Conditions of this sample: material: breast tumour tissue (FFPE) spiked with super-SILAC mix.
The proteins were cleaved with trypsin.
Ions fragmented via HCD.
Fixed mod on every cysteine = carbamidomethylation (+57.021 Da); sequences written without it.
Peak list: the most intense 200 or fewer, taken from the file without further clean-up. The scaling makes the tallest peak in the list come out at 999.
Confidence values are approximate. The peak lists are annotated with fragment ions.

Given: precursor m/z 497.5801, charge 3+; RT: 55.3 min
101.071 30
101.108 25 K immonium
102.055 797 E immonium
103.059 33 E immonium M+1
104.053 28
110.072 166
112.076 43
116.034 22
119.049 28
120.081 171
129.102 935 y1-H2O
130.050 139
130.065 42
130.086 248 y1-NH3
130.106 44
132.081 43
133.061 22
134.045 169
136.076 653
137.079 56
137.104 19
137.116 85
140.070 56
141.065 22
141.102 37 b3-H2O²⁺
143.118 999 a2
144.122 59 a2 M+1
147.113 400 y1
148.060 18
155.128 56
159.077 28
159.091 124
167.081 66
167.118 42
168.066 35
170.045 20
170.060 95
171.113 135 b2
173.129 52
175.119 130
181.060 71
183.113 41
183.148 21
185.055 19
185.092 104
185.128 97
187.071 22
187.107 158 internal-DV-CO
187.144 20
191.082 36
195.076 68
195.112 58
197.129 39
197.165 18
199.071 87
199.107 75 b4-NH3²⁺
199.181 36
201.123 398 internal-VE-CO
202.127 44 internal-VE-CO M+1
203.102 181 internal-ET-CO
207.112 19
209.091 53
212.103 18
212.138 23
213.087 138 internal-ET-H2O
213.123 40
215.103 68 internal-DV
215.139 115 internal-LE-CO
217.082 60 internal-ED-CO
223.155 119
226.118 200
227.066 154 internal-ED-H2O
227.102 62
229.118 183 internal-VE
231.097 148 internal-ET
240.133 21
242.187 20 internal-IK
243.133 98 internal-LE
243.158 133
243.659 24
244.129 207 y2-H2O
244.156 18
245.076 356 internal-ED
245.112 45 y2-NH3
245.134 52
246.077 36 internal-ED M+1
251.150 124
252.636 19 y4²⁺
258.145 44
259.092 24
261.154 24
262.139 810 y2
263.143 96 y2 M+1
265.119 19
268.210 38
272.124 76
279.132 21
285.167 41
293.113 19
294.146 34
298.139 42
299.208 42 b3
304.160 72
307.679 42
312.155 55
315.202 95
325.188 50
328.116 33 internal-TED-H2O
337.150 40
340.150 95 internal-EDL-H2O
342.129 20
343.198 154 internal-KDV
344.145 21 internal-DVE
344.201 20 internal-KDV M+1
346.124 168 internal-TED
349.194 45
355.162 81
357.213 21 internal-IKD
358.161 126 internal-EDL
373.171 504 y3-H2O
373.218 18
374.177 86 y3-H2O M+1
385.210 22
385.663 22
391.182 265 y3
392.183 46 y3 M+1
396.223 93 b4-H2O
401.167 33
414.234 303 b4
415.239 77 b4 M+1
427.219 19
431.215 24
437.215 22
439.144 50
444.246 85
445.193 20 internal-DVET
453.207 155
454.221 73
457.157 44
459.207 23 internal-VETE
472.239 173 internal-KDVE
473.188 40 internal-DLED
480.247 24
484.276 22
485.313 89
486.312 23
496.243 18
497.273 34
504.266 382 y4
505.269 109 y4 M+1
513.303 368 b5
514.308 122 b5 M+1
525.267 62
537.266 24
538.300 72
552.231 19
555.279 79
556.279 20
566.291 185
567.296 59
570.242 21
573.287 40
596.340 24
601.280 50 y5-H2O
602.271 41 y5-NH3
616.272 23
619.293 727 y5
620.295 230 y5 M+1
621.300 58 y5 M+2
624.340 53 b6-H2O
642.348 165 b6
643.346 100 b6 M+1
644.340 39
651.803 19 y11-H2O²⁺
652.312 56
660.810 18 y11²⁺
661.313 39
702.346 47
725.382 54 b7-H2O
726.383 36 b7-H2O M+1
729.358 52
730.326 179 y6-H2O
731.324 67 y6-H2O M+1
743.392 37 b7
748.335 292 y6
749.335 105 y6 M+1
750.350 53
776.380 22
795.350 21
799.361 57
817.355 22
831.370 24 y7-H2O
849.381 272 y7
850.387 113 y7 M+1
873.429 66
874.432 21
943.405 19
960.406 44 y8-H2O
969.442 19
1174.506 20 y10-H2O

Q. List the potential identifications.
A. GIKDVETEDLEDK, 99%

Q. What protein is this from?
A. Antiviral innate immune response receptor RIG-I (RIGI, O95786), residues 191 to 203.

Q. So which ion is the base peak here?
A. The ion a2 accounts for m/z 143.118: the first 2 residues (GI), charge 1+, minus CO.